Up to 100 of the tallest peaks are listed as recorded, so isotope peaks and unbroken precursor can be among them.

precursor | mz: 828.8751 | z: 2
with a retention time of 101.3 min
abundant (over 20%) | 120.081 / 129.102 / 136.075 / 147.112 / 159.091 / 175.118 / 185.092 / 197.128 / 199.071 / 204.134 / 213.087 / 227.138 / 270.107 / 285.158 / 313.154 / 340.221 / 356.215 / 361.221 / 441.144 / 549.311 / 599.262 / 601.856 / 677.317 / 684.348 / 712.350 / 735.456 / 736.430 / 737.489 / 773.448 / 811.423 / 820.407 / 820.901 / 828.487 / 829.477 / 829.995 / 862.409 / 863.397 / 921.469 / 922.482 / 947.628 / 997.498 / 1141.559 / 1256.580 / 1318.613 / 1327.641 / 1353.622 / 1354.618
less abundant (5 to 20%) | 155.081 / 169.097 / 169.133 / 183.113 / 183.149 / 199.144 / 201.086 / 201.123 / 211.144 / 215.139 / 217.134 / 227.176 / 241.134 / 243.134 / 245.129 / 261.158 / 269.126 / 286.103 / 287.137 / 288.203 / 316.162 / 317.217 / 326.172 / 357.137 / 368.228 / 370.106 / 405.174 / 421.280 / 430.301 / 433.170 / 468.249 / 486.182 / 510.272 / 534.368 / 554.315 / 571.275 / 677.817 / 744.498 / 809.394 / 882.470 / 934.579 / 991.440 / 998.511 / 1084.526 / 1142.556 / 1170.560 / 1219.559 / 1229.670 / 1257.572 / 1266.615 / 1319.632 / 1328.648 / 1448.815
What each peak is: 175.118 [y1 +R]; 288.203 [y2 +L]; 549.311 [y4 +NF]; 921.469 [y6 +WW]; 1084.526 [y7 +Y]; 1141.559 [y8 +G]; 571.275 [y8^2]; 1256.580 [y9 +D]; 1353.622 [y10 +P]; 677.317 [y10^2]; 199.071 [b2-H2O]; 286.103 [b3-H2O]; 120.081 [immonium F]; 136.075 [immonium Y]; 159.091 [immonium W]; 677.817 [y10^2+i]; 1142.556 [y8+i]; 1257.572 [y9+i]; 1354.618 [y10+i]
Best hit: DTSPDGYWWNFLR - very high
Elemental formula: C78H101N19O22 | Monoisotopic mass: 1655.7369 Da | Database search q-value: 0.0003 | Protein's organism: Mus musculus | Observed mass: 1655.736 Da

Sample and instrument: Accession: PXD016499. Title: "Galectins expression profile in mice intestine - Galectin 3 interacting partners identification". Origin (species): Mus musculus. The study asks whether glycolipid- and galectin-driven (GL-Lect) endocytosis operates in mouse intestinal enterocytes. Galectins in jejunum enterocyte lysates were enriched with lactose beads and identified by MS. His-tagged galectin-3 bound to jejunum (versus PBS alone) was pulled down with Ni-NTA to identify its binding partners. Sample conditions: strain: C57BL/6; material: jejunum enterocytes. Digestion enzyme: trypsin. Fragmented using HCD.